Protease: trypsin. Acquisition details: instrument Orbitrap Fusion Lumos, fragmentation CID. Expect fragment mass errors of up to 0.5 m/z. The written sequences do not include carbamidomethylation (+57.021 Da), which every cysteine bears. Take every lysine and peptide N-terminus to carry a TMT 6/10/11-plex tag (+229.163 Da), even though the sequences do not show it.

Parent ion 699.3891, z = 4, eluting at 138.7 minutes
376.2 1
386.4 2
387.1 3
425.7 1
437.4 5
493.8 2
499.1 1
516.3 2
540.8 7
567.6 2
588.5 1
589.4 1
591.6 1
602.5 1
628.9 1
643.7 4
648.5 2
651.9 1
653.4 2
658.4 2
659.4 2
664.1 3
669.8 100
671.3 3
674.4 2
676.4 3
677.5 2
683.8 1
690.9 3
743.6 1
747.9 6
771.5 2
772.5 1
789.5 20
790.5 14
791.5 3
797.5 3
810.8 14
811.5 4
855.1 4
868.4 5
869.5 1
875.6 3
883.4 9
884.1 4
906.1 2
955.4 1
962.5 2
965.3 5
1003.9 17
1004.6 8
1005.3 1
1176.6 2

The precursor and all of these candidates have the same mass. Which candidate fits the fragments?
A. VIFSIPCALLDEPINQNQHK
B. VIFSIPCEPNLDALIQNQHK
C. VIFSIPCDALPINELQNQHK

Option B, VIFSIPCEPNLDALIQNQHK. Count of matched b and y ions: 10 for A, 13 for B and 10 for C.

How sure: 99%
Interpreted peaks: [(540.8, "y12+++"), (658.4, "b4-H2O"), (669.8, "y15+++"), (676.4, "b4"), (677.5, "b4 13C"), (789.5, "b5"), (810.8, "y12++"), (883.4, "y5"), (1003.9, "y15++")]